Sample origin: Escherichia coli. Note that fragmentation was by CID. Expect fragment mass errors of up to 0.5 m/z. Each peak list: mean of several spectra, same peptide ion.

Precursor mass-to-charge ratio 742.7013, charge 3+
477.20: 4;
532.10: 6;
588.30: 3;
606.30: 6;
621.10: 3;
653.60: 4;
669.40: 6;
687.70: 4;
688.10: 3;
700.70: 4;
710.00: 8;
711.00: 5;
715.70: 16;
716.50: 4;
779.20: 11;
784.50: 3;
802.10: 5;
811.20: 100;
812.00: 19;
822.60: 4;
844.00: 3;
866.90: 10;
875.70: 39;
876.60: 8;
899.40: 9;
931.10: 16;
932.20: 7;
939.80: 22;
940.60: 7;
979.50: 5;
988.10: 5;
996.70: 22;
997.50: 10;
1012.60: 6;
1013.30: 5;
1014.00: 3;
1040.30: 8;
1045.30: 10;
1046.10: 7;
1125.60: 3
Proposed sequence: M(+15.99)SNQEPATILLIDDHPM(+15.99)LR, 99%
Modified residues: oxidation on M1 and oxidation on M17
Theoretical neutral mass: 2225.0820 Da
Share of listed intensity explained: 60%
Order taken from the database: P6-L10, H15-R19
Ion assignments: b4 at 477.20, b5-H2O at 588.30, b5 at 606.30, y5 at 669.40, b14²⁺ at 779.20, y6 at 784.50, y14²⁺ at 811.20, y15-H2O²⁺ or y15-NH3²⁺ at 866.90, y15²⁺ at 875.70, y7 at 899.40, y16²⁺ at 939.80, y17²⁺ at 996.70, y8 at 1012.60, y18²⁺ at 1040.30, y9 at 1125.60